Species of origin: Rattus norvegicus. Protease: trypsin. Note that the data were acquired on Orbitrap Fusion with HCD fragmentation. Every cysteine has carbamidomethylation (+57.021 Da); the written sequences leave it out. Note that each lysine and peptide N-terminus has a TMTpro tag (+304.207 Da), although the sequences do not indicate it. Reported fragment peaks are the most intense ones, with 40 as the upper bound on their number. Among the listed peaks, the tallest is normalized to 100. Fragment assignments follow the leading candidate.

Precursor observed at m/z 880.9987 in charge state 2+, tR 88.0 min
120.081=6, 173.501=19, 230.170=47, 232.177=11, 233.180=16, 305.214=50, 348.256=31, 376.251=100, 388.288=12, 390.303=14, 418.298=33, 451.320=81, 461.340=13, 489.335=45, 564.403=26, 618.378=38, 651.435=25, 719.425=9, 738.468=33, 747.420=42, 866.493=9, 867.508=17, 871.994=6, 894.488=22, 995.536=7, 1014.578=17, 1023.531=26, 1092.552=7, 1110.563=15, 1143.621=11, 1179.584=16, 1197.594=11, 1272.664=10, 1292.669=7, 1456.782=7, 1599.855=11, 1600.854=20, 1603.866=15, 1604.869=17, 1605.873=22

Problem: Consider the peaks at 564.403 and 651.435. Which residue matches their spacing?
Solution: Taking the difference yields 87.032, in agreement with serine (S), residue mass 87.032.

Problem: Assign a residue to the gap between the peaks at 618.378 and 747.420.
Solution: The interval measures 129.042 and matches glutamate (E), residue mass 129.043.

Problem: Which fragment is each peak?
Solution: y1 +K 451.320, y2 +L 564.403, y3 +S 651.435, y4 +S 738.468, y5 +E 867.508, y6 +F 1014.578, y7 +E 1143.621, y8 +E 1272.664, b1 +A 376.251, b2 +I 489.335, b3 +E 618.378, b4 +E 747.420, b5 +F 894.488, b6 +E 1023.531, b7 +S 1110.563, b8 +S 1197.594, b7-18 1092.552, b8-18 1179.584, b9-18 1292.669, a1 348.256, a2 461.340, a4 719.425, a5 866.493, a6 995.536, prec-18^2+ 871.994, immonium F 120.081, cleaved tag 305.214

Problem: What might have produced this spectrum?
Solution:
1. AIEEFESSLK (secure, 99%)

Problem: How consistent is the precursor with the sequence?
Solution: With a calculated m/z of 880.9999, the error comes to -1.4 ppm.

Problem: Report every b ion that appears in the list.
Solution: b1, b2, b3, b4, b5, b6, b7 and b8.